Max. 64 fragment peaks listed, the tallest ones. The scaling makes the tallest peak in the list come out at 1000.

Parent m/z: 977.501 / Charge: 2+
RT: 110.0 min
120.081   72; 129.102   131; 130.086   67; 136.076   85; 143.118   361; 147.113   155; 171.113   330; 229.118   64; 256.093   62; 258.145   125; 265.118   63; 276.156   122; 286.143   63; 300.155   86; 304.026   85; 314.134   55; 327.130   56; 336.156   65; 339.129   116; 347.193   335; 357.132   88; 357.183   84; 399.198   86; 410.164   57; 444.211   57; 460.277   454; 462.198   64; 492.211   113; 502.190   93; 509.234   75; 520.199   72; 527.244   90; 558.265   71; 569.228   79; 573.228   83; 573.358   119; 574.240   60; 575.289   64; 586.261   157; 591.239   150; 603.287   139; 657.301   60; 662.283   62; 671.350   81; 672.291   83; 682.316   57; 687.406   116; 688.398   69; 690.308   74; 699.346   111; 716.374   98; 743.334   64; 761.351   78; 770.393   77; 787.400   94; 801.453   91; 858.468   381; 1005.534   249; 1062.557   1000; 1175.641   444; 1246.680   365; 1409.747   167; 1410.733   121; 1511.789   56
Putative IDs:
#1 AVEGSTYALGFGNNILAEK, confident, 99%
PTMs: none | Theoretical neutral mass: 1952.9844 Da | Matched intensity: 67% | Backbone bonds with an ion: 16 of 18 | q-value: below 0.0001
Fragment ions: 120.08 [imm F] | 129.10 [y1-18] | 130.09 [y1-17] | 136.08 [imm Y] | 143.12 [a2] | 147.11 [y1] | 171.11 [b2] | 229.12 [internal-VE] | 258.15 [y2-18] | 265.12 [internal-TY] | 276.16 [y2] | 300.16 [b3] | 336.16 [internal-TYA] | 347.19 [y3] | 399.20 [internal-GNNI] | 444.21 [b5] | 460.28 [y4] | 527.24 [b6-18] | 573.36 [y5] | 687.41 [y6] | 690.31 [b7-18] | 761.35 [b8-18] | 801.45 [y7] | 858.47 [y8] | 1005.53 [y9] | 1062.56 [y10] | 1175.64 [y11] | 1246.68 [y12] | 1409.75 [y13]

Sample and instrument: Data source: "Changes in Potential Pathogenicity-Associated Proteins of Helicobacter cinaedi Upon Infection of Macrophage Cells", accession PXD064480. The sample comes from Helicobacter cinaedi CCUG 18818 = ATCC BAA-847. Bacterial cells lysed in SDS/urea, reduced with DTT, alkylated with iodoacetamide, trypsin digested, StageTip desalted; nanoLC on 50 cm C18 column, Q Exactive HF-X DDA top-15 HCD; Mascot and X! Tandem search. The sample: strain: ATCC BAA-847. Proteins were cut into peptides with trypsin.